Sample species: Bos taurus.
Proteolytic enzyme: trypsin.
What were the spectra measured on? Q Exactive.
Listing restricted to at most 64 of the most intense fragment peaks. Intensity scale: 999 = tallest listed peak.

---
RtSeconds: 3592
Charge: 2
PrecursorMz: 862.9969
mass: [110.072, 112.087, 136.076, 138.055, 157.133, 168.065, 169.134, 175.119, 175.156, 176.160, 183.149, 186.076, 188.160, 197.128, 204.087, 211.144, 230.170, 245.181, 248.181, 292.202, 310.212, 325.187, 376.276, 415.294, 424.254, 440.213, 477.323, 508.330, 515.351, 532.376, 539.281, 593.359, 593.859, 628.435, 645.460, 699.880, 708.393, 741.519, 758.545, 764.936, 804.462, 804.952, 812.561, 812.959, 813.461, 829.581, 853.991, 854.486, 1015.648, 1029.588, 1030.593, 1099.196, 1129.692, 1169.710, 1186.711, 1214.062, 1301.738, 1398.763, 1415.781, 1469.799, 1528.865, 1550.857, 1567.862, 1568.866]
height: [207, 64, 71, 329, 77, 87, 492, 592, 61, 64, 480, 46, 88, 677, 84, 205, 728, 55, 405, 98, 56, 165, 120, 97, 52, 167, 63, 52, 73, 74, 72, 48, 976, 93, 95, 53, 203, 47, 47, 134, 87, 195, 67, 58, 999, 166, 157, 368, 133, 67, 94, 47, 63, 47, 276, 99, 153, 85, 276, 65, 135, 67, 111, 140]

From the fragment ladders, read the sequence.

For precursor m/z 862.9969 and charge 2+: neutral mass 1723.979 Da.

y ladder from the C-terminus, baseline water + proton = 19.018:
y1 175.119: +156.101 = R
y2 532.376: +357.257 = K(+229.16)
y3 645.460: +113.084 = L/I
y4 758.545: +113.085 = L/I
y5 829.581: +71.036 = A
y? 1015.648: +186.067 = a gap (could be W, or A + D, or E + G, in either order)
y? 1129.692: +114.044 = N
y? 1186.711: +57.019 = G
y? 1301.738: +115.027 = D
y? 1415.781: +114.043 = N
y? 1528.865: +113.084 = L/I
Step from the last y ion to MH+: 196.12 = a gap (could be P + V, in either order)

Here is the b series, read from the N-terminus and starting from a proton (1.007):
b2 197.128: +196.121 = a gap (could be P + V, in either order)
b3 310.212: +113.084 = L/I
b4 424.254: +114.042 = N
b5 539.281: +115.027 = D

The steps fix (196.121 Da)LNDGN(186.067 Da)ALLK(tmt)R, where a mass stands for residues that they leave open. L stands for leucine or isoleucine, which have the same mass.

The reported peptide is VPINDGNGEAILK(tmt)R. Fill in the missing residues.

The gap of 196.121 is VP, calculated 196.121.
The gap of 186.067 is GE, calculated 186.064.
Total: 1723.978 Da calculated, 1723.979 Da from the precursor.

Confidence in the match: 0.99
Peak assignments:
y1 +R 175.119
y2 +K(tmt) 532.376
y3 +L 645.460
y4 +I 758.545
y5 +A 829.581
y7 +GE 1015.648
y7²⁺ 508.330
y8 +N 1129.692
y9 +G 1186.711
y9²⁺ 593.859
y10 +D 1301.738
y11 +N 1415.781
y11²⁺ 708.393
y12 +I 1528.865
y12²⁺ 764.936
y13²⁺ +P 813.461
b2 +VP 197.128
b3 +I 310.212
b4 +N 424.254
b5 +D 539.281
y2-NH3 515.351
y3-NH3 628.435
y4-NH3 741.519
y5-NH3 812.561
y11-NH3 1398.763
y11-NH3²⁺ 699.880
y13-H2O²⁺ 804.462
y13-NH3²⁺ 804.952
b3-H2O 292.202
a2 169.134
precursor-H2O²⁺ 853.991
precursor-NH3²⁺ 854.486
internal PI-CO 183.149
internal PI 211.144
internal PIN 325.187
internal PIND 440.213
imm R-NH3 112.087
whole tag 230.170